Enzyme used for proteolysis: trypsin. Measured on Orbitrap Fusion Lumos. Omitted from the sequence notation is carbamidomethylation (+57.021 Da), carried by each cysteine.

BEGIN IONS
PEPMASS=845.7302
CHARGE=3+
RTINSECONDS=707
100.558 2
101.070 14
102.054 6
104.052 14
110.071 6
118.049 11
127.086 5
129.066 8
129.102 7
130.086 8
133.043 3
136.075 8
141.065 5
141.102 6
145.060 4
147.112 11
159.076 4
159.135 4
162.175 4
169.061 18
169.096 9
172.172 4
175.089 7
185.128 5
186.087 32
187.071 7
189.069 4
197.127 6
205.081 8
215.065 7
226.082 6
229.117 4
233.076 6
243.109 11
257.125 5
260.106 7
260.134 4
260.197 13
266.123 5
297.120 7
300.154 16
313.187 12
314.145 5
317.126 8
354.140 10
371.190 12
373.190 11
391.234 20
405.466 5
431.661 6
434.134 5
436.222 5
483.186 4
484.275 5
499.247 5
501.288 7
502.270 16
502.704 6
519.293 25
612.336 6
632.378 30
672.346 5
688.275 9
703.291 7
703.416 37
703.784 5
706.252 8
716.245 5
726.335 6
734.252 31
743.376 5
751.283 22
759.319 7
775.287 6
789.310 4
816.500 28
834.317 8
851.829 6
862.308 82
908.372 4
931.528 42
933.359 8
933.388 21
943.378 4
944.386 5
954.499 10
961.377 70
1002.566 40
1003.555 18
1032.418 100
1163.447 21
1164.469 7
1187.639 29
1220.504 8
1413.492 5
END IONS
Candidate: SGECYHQVAMGQGQADLAIQMLK
Posterior probability: 0.99
Competing matches: none
Mods: only the fixed ones | Formula: C106H171N31O35S3 | Calculated monoisotopic mass: 2534.1716 Da
Peak labels: 1032.418 [b9], 862.308 [b7], 961.377 [b8], 931.528 [y8], 1002.566 [y9], 703.416 [y6], 186.087 [internal GQ], 734.252 [b6], 632.378 [y5], 1187.639 [y11], 816.500 [y7], 519.293 [y4], 933.388 [a8], 1163.447 [b10], 391.234 [y3], 169.061 [internal GE-H2O], 300.154 [internal ADL], 502.270 [y4-NH3], 101.070 [Q immonium], 104.052 [M immonium], 260.197 [y2], 313.187 [internal AIQ], 371.190 [internal ADLA], 243.109 [internal GQG], 373.190 [internal IQM], 147.112 [y1], 834.317 [a7], 136.075 [Y immonium], 130.086 [y1-NH3], 317.126 [internal MGQ], 129.102 [y1-H2O], 187.071 [internal GE], 703.291 [b13++], 260.106 [internal QM], 851.829 [b16-NH3++], 102.054 [E immonium], 110.071 [H immonium], 431.661 [b7++], 257.125 [internal GQA], 185.128 [internal LA], 743.376 [y14-H2O++], 314.145 [internal QGQ], 266.123 [internal HQ], 944.386 [b8-H2O isotope], 434.134 [b4], 716.245 [b6-H2O], 189.069 [internal MG], 943.378 [b8-H2O], 908.372 [b17-NH3++], 229.117 [internal DL], 145.060 [b2], 159.076 [internal GE-CO], 133.043 [C(cam) immonium]